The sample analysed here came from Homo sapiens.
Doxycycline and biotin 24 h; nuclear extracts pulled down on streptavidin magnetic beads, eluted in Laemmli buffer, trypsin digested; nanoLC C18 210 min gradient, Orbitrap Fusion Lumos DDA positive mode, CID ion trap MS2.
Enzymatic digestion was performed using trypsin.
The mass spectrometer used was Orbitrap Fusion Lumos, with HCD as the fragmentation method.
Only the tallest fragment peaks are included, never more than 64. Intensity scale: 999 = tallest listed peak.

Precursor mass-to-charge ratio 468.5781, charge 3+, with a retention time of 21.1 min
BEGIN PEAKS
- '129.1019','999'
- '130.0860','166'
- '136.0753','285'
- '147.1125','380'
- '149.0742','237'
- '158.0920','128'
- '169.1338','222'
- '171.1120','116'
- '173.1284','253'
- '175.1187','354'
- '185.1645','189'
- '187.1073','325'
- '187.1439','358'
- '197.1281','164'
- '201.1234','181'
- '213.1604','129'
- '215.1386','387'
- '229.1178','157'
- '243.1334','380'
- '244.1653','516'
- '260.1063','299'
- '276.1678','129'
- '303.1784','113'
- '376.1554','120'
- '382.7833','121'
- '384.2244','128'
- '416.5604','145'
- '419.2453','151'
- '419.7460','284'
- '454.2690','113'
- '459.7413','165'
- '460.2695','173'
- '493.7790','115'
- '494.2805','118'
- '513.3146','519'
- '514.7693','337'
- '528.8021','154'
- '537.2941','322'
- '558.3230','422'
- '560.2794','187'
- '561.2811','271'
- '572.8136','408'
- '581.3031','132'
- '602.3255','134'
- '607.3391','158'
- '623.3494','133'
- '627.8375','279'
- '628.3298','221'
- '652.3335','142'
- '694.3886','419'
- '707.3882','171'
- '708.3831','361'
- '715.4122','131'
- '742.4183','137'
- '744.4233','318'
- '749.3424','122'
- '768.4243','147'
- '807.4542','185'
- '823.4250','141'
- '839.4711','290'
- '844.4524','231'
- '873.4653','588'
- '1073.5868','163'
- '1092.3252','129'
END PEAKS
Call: MQASIEK[+58.0055]GGSLPK, probability 0.75
Assignments: y1 147.1125 | y2 244.1653 | y6 558.3230 | y7 744.4233 | y8 873.4653 | y9 2+ 493.7790 | y10 1073.5868 | y10 2+ 537.2941 | y11 2+ 572.8136 | b2 260.1063 | y1-H2O 129.1019 | y1-NH3 130.0860 | y12-H2O 2+ 627.8375 | y12-NH3 2+ 628.3298 | y9 2+ M+1 494.2805